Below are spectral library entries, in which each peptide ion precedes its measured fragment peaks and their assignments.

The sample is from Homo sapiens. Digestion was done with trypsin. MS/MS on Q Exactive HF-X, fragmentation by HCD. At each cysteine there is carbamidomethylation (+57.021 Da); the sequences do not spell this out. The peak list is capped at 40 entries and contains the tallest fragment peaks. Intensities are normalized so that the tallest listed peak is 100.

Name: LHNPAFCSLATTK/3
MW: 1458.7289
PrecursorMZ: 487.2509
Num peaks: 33
100.11 31
110.07 24 imm. H
120.08 100 imm. F
129.10 43 y1-H2O
133.04 26 imm. C(cam)
136.08 15
147.11 26 y1
165.10 13
175.12 27
194.35 15
199.18 16
209.70 14
232.14 13
251.15 25 b2
261.15 30
274.19 18
286.18 17 int LAT
287.18 28
302.42 49
349.21 21 y3
365.19 36 b3
372.21 33
416.26 18
420.25 27 y4
427.30 38
439.23 24
533.28 19 b5
545.30 17
620.36 35 y6
646.35 24
680.37 13
780.39 32 y7
1231.31 14
Est. probability: 99%

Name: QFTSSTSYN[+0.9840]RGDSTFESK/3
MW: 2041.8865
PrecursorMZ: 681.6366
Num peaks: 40
120.08 26 imm. F
129.10 47 y1-H2O
130.09 21 y1-NH3
147.11 25 y1
171.08 14
187.11 27
216.13 21 y2-H2O
226.12 15
230.13 25
231.11 55
234.14 86 y2
248.14 36 a2
302.42 31
307.14 26
329.14 21
331.20 13
360.15 24 b3-NH3
390.20 18
406.21 21
411.16 14
513.74 14 y9++
517.78 14
571.26 21 y10++
574.32 20
574.81 30
664.31 21
669.96 15
675.63 66 p-H2O+++
675.97 100 p-NH3+++
696.30 24 y12++
696.81 21
746.83 31 y13++
790.34 76 y14++
833.86 58 y15++
834.37 52
884.39 72 y16++
884.88 55
887.50 14
896.38 17 b16-H2O++
929.94 13
Est. probability: 95%